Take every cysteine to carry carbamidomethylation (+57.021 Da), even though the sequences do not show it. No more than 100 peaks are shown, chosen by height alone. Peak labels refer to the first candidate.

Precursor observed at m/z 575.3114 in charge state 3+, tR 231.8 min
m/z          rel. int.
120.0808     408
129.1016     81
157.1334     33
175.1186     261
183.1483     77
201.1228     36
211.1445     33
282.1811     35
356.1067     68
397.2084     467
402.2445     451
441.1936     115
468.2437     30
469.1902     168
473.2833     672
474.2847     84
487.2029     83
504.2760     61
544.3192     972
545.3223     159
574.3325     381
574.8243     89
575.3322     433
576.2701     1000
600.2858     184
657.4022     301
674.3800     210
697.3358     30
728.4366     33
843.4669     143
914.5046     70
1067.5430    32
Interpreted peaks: y1 175.1186, int LP-CO 183.1483, int LP 211.1445, int PLA 282.1811, b3-H2O 356.1067, int PLAD 397.2084, y4 402.2445, int PLADA 468.2437, b4-H2O 469.1902, y5 473.2833, y5 iso1 474.2847, b4 487.2029, y6 544.3192, y6 iso1 545.3223, b5 600.2858, y7 657.4022, b6 697.3358, y8 728.4366, y9 843.4669, y10 914.5046
Proposed sequence: EEDILPLADALAAGGIR [secure]
PTMs: none
Precursor error: -1.6 ppm
Backbone bonds with an ion: 11 of 16
Order taken from the database: E1-I4, G14-I16

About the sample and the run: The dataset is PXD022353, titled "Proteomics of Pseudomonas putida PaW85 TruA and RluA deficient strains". The sample derives from Pseudomonas putida KT2440. Sample details: strain: PaW85 (KT2440 isogenic); material: whole cells; genotype: rluA deletion; medium: M9 glucose + casamino acids; time: mid-log phase. Digested with trypsin. Instrument for these spectra: LTQ Orbitrap XL.